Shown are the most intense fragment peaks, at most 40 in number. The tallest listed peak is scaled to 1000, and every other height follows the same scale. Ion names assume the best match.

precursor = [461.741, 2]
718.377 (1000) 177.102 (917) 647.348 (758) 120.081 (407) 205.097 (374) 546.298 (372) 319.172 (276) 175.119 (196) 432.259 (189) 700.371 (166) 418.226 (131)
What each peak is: {"y1 +R": 175.119, "y3 +GS": 319.172, "y4 +I": 432.259, "y5 +N": 546.298, "y6 +T": 647.348, "y7 +A": 718.377, "b2 +GF": 205.097, "y7-18": 700.371, "a2": 177.102, "imm F": 120.081}
Likeliest peptide: GFATNIGSR
Certainty: confident
Mods: none
Molecular formula: C39H63N13O13
Calculated monoisotopic mass: 921.4668 Da
Share of listed intensity explained: 97%
Cleavages seen: 6 of 8
From protein: Phosphoenolpyruvate-protein phosphotransferase (ptsP, A0A4P9CE02)
Observed mass: 921.467 Da
Residues the ladder does not order: G1-F2, G7-S8

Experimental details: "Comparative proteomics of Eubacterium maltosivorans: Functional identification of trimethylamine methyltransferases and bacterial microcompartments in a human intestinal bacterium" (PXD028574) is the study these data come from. The sample comes from Eubacterium maltosivorans. Recorded for this sample: material: cells; medium: basal medium with 2.5 g/L peptone and 2.5 g/L yeast extract; treatment: choline; dose: 20 mM; time: late exponential phase. Proteins were cut into peptides with trypsin. Instrument: Orbitrap Exploris 480, HCD.